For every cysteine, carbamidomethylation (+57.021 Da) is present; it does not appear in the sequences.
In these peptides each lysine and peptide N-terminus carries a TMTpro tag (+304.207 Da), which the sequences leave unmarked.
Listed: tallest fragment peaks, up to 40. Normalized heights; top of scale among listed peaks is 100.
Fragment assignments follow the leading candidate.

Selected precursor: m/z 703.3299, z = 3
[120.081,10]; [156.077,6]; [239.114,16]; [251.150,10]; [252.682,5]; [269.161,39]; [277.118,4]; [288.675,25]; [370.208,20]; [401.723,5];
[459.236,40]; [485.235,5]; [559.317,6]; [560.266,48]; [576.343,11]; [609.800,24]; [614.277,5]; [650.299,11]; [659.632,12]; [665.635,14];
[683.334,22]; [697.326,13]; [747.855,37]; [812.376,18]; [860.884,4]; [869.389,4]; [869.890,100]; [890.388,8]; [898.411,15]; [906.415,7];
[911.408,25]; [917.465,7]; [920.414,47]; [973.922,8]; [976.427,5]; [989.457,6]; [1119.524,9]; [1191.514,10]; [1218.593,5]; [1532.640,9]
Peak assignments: y2 +HL = 269.161, y3 +T = 370.208, y4 +D = 485.235, y5 +E = 614.277, y7 +FE = 890.388, y8 +V = 989.457, y10 +SD = 1191.514, y13 +PED = 1532.640, b2 +RD = 576.343, b2++ = 288.675, b4++ +PE = 401.723, b5 +D = 917.465, b5++ = 459.236, b7 +SD = 1119.524, b7++ = 560.266, b8 +V = 1218.593, b8++ = 609.800, b9++ +F = 683.334, b10++ +E = 747.855, b11++ +E = 812.376, b12++ +D = 869.890, b13++ +T = 920.414, y2-H2O = 251.150, b2-NH3 = 559.317, b12-H2O++ = 860.884, b13-H2O++ = 911.408, p-H2O+++ = 697.326, internal-TH = 239.114, internal-FE = 277.118, imm F = 120.081
Assignment: RDPEDSDVFEEDTHL, firm, 99%
Molecular formula: C83[13C]7H135N21[15N]2O35; Calculated mass: 2106.9666 Da; Mass error: +0.6 ppm; Bonds covered: 10 of 14; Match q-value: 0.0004; Measured neutral mass: 2106.968 Da; Order taken from the database: R1-D2, P3-E4, S6-D7, H14-L15

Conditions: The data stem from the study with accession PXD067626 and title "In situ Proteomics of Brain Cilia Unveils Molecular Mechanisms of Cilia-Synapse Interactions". The analysed material came from Mus musculus. Conditions of this sample: extract: streptavidin-enriched biotinylated proteins; fraction: fraction 1. Digested with trypsin. These are HCD spectra.